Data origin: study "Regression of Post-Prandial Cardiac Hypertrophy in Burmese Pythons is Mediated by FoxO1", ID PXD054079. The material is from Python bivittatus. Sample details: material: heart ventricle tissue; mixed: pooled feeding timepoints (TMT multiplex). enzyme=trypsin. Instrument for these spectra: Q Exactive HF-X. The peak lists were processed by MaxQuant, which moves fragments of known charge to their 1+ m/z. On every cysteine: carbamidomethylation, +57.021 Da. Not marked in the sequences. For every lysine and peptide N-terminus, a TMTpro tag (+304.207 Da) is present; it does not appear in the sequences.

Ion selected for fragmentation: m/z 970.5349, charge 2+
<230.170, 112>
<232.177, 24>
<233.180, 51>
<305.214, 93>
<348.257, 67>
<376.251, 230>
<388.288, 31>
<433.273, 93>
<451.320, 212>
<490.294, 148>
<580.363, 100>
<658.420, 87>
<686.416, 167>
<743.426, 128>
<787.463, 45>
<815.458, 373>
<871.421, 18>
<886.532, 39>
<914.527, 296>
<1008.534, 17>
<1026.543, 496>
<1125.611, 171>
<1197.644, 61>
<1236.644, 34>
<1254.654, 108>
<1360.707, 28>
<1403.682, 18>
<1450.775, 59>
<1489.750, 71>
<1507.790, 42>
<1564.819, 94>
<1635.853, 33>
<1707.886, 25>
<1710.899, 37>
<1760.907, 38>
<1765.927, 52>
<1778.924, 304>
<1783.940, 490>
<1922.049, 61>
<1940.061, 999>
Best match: AGGPVEVGPEYEK 0.99
Modified residues: only the fixed ones; Elemental formula: C75[13C]14H140N16[15N]4O27; Precursor error: +0.2 ppm; Explained intensity: 77%; Bond coverage: 9 of 12; Protein match: ATP synthase-coupling factor 6, mitochondrial (ATP5PF, A0A9F2QYF5); Protein positions: 59-71; Residues whose order the peaks leave open: P4-V5, G8-E10
Identified fragments: whole tag (305.214) | a1 (348.257) | b1 (376.251) | b2 (433.273) | y1 (451.320) | b3 (490.294) | y2 (580.363) | a5 (658.420) | b5 (686.416) | y3 (743.426) | a6 (787.463) | b6 (815.458) | a7 (886.532) | b7 (914.527) | y6-H2O (1008.534) | y6 (1026.543) | y7 (1125.611) | b10 (1197.644) | y8-H2O (1236.644) | y8 (1254.654) | b11 (1360.707) | y10 (1450.775) | b12 (1489.750) | y11 (1507.790) | y12 (1564.819) | precursor (1940.061)